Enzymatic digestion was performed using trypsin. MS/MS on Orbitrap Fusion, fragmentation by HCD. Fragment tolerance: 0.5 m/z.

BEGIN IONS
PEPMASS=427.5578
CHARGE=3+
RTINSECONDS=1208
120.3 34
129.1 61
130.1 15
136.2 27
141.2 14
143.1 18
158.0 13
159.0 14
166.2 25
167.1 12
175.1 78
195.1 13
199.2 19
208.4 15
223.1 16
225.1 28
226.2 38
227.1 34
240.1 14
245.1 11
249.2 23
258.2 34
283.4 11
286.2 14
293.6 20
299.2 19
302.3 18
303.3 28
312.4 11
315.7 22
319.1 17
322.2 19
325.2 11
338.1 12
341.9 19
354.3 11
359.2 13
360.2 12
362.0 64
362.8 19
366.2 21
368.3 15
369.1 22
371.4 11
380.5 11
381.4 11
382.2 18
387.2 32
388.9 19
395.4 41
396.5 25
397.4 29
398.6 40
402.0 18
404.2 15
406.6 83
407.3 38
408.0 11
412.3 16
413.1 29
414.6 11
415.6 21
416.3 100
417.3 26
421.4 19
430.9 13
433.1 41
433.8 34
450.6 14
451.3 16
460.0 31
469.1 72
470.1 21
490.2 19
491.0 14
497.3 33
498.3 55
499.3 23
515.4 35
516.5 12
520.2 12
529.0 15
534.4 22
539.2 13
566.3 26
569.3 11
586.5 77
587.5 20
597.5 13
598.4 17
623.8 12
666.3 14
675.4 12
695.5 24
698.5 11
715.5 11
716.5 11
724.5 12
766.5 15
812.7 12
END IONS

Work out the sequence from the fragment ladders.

The precursor at m/z 427.5578, charge 3+, has a neutral mass of 1279.652 Da.

Beginning at water plus a proton (19.018), read the y ions from the C-terminus:
y1 175.1: +156.1 = R
y2 303.3: +128.2 = K/Q
y3 416.3: +113.0 = L/I
y4 515.4: +99.1 = V
y5 586.5: +71.1 = A
y6 715.5: +129.0 = E
Remainder from the last y ion to MH+: 565.2 = an unassigned stretch

b ions read from the N-terminal end; the starting point is a proton (1.007):
b2 225.1: +224.1 = tentatively H + S, order unknown
b4 469.1: +244.0 = tentatively D + E, or F + P, or L/I + M, or M(+15.99) + P, order unknown
b5 566.3: +97.2 = P

Partial sequence: {224.1}{244.0}PEAVL(K/Q)R. Each L may be isoleucine.

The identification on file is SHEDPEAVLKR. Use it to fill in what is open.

SH accounts for the 224.1 gap (calc. 224.091).
ED accounts for the 244.0 gap (calc. 244.070).
The whole peptide comes to 1279.652 Da, against 1279.652 measured.

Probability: 99%
Ions assigned: 416.3 -> y3+, 406.6 -> y7++, 175.1 -> y1+, 586.5 -> y5+, 469.1 -> b4+, 433.1 -> b8++, 398.6 -> y10+++, 515.4 -> y4+, 258.2 -> y4++, 497.3 -> y4-H2O+, 225.1 -> b2+, 303.3 -> y2+, 417.3 -> y3+ iso1, 566.3 -> b5+, 470.1 -> b4+ iso1, 587.5 -> y5+ iso1, 529.0 -> y9++, 286.2 -> y2-NH3+, 597.5 -> y10++, 516.5 -> y4+ iso1, 715.5 -> y6+